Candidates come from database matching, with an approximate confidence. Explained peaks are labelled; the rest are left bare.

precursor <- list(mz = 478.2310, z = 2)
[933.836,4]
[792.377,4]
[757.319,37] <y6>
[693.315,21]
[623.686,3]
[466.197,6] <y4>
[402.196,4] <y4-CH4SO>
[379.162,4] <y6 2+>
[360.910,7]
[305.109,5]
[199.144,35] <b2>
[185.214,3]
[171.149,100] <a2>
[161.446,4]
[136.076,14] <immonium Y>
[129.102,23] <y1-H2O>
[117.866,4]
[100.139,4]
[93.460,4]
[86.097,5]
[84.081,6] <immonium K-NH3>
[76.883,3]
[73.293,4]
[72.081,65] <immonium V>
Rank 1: VVYQM[+15.9949]GDK
Match probability: 0.80
Observed mass: 954.447 Da

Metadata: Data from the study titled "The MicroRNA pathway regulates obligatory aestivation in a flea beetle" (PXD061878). Organism: Psylliodes chrysocephalus. Experimental condition: material: whole body, adult females (pool of 4). Cleavage enzyme: trypsin. Run on Q Exactive, fragmented with HCD.